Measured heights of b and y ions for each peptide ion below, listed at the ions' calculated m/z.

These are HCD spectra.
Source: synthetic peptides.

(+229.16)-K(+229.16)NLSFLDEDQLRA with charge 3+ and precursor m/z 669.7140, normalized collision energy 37
246.156 9 y2
294.218 17 b1^2
351.239 58 b2^2
359.240 5 y3
407.781 49 b3^2
451.297 84 b4^2
487.299 100 y4
524.831 58 b5^2
581.373 27 b6^2
587.428 8 b1
602.326 20 y5
638.887 97 b7^2
701.471 7 b2
703.408 22 b8^2
731.368 53 y6
760.922 71 b9^2
814.555 3 b3
824.951 13 b10^2
846.395 22 y7
881.493 5 b11^2
901.587 6 b4
959.479 19 y8
1048.656 2 b5
1106.548 12 y9
1193.580 14 y10
1306.664 3 y11
1420.707 5 y12

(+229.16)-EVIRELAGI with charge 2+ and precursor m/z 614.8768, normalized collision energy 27
132.102 19 y1
189.123 46 y2
260.160 28 y3
359.213 64 b1
364.237 37 b4^2
373.245 12 y4
428.758 76 b5^2
458.281 31 b2
485.300 60 b6^2
520.819 100 b7^2
549.329 70 b8^2
571.365 40 b3
658.388 14 y6
771.472 26 y7
870.541 44 y8
969.593 10 b6

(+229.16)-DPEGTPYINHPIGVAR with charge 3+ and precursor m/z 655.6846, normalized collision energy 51
175.119 41 y1
246.156 7 y2
345.197 100 b1
402.246 16 y4
442.250 20 b2
515.330 11 y5
571.292 36 b3
612.383 35 y6
628.314 36 b4
729.362 30 b5
749.442 5 y7
782.404 3 b12^2
826.414 2 b6
863.485 4 y8
976.569 1 y9
989.478 5 b7

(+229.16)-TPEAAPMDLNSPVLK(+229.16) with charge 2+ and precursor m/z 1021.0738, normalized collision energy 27
331.218 100 b1
376.276 53 y1
489.360 23 y2
557.313 20 b3
628.350 23 b4
671.884 2 y10^2
685.481 30 y4
699.387 64 b5
772.513 11 y5
855.969 4 y14^2
886.556 8 y6
927.481 2 b7
999.640 29 y7
1042.508 18 b8
1155.592 2 b9
1269.635 2 b10
1342.760 12 y10
1356.667 2 b11
1413.797 3 y11
1710.930 2 y14